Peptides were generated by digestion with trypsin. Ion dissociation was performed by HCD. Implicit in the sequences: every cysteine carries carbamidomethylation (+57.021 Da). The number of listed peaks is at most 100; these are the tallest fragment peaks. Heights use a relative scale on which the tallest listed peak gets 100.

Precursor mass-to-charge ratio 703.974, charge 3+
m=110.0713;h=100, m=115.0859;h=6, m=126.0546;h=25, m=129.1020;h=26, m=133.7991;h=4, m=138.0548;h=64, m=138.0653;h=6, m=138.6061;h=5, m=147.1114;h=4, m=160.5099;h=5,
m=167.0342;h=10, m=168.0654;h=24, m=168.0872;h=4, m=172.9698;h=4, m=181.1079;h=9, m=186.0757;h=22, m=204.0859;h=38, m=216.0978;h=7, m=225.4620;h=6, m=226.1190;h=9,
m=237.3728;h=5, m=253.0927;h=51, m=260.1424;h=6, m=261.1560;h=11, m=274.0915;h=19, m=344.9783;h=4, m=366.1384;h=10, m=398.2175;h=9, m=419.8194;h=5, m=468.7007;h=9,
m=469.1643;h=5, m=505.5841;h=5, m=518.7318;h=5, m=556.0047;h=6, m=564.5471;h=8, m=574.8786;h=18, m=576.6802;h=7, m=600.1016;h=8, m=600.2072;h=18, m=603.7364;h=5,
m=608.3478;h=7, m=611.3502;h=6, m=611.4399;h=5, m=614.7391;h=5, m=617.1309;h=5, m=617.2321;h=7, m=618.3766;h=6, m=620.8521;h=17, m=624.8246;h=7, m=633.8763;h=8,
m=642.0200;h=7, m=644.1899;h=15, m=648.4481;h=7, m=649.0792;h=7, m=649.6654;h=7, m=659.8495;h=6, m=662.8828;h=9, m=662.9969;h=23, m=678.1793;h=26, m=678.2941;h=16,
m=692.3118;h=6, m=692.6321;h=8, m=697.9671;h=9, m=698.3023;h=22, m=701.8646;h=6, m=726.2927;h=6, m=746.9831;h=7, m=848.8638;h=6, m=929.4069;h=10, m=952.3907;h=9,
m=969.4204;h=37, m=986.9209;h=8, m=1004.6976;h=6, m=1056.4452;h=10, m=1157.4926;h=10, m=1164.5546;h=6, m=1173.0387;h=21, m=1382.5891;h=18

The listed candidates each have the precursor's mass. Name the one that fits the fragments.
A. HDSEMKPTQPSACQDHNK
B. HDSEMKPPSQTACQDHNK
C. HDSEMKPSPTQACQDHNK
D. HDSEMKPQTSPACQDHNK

Result: D, HDSEMKPQTSPACQDHNK. How many b and y ions does each candidate match? 10 for A, 9 for B, 9 for C and 12 for D.

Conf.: very strong, 99%
Fragment ions: {"147.1114": "y1", "261.1560": "y2", "398.2175": "y3", "969.4204": "y8", "1056.4452": "y9", "1157.4926": "y10", "1382.5891": "y12", "929.4069": "y16++", "986.9209": "y17++", "253.0927": "b2", "469.1643": "b4", "600.2072": "b5", "129.1020": "y1-H2O", "952.3907": "y8-NH3", "468.7007": "b8-NH3++", "518.7318": "b9-H2O++", "726.2927": "b13-H2O++", "697.9671": "precursor-H2O+++", "698.3023": "precursor-NH3+++", "110.0713": "Imm-H"}